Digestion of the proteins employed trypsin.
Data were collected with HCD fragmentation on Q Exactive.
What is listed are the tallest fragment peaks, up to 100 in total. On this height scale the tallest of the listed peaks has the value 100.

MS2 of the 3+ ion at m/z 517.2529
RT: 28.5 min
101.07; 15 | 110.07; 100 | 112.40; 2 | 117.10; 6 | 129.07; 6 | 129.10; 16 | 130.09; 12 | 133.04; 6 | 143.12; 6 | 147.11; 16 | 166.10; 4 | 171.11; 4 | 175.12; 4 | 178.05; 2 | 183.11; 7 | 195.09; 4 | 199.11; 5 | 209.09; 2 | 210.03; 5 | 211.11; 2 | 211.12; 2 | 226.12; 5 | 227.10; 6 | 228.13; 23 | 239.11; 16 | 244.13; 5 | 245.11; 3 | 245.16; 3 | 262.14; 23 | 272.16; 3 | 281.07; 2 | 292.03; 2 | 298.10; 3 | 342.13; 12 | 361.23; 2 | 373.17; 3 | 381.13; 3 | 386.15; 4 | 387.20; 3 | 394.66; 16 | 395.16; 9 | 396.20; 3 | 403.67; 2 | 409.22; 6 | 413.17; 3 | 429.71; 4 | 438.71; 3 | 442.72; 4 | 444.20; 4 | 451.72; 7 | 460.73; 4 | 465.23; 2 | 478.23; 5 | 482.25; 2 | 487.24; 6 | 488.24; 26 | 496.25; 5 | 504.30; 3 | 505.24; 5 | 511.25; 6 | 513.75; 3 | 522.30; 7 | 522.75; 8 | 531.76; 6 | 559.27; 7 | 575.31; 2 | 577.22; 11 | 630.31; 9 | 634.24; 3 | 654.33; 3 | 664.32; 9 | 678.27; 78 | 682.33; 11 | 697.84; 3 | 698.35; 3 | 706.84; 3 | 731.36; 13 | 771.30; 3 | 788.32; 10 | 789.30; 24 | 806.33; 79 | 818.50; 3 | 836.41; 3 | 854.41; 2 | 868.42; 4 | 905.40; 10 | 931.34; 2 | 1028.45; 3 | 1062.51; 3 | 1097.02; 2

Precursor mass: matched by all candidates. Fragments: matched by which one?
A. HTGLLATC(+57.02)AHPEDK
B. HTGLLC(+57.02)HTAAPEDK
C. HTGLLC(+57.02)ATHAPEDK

Candidate B.

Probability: 0.99
Assignments:
m/z 110.07: immonium H
m/z 488.24: y4
m/z 262.14: y2
m/z 129.10: y1-H2O
m/z 239.11: b2
m/z 147.11: y1
m/z 731.36: y7
m/z 130.09: y1-NH3
m/z 342.13: int. PED
m/z 682.33: b6
m/z 664.32: b6-H2O
m/z 630.31: y6
m/z 522.75: b10-H2O++
m/z 559.27: y5
m/z 451.72: b8-H2O++
m/z 522.30: b5
m/z 409.22: b4
m/z 227.10: int. PE
m/z 531.76: b10++
m/z 133.04: immonium C(cam)
m/z 143.12: int. GL-CO
m/z 487.24: b9-H2O++
m/z 511.25: parent-H2O+++
m/z 244.13: y2-H2O
m/z 199.11: int. PE-CO
m/z 496.25: b9++
m/z 868.42: y8
m/z 171.11: int. GL
m/z 460.73: b8++
m/z 504.30: b5-H2O
m/z 706.84: y13++
m/z 245.11: y2-NH3
m/z 272.16: int. TGL
m/z 1062.51: b10
m/z 698.35: y13-H2O++ 13C
m/z 697.84: y13-H2O++
m/z 1028.45: y9
m/z 413.17: int. APED
m/z 298.10: int. C(+57.02)H
m/z 373.17: y3-H2O
m/z 209.09: int. PE-H2O
m/z 211.12: a2